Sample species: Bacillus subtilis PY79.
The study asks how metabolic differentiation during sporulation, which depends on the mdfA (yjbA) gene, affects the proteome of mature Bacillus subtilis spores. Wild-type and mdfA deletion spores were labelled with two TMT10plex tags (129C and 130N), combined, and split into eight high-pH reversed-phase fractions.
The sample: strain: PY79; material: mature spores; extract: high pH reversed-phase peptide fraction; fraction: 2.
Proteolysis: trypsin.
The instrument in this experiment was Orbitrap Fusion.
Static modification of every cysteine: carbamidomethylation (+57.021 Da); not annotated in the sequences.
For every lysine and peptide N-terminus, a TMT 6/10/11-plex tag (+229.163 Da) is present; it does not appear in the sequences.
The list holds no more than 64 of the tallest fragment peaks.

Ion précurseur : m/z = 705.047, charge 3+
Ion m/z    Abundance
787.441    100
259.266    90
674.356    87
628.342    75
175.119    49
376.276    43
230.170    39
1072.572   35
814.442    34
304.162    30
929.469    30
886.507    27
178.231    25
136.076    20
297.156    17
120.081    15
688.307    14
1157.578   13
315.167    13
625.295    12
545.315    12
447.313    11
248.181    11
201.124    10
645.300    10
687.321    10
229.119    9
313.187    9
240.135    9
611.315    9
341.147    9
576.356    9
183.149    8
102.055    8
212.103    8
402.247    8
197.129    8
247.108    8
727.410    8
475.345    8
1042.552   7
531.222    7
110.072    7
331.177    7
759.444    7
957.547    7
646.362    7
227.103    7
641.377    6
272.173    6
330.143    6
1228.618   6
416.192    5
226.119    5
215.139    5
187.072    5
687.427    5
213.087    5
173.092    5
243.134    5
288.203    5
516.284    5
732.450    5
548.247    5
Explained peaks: immonium E = 102.055; y1 = 175.119; int(AD) = 187.072; int(VP) = 197.129; int(VE-28) = 201.124; int(EL-28) = 215.139; int(PE) = 227.103; int(VE) = 229.119; intact tag = 230.170; int(EL) = 243.134; y2 = 288.203; int(LNS-18) = 297.156; int(LNS) = 315.167; int(PEN) = 341.147; y3 = 402.247; b3 = 545.315; y5-17 = 611.315; y5 = 628.342; a4 = 646.362; b4 = 674.356; y6 = 727.410; a5 = 759.444; b5 = 787.441; y7 = 814.442; b6 = 886.507; b7 = 957.547; b8 = 1072.572
Peptide: SVEELVADLNSVPENIR
Reliability: 0.99
Could also be: none found
PTMs: only the fixed ones | Formula: C88[13C]4H154N23[15N]O32 | Calculated mass: 2112.1266 Da | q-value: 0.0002 | Source protein: Superoxide dismutase (sodA, A0A7D7Q321) | Observed mass: 2112.119 Da | Order taken from the database: S1-E3, L9-N10, P13-E14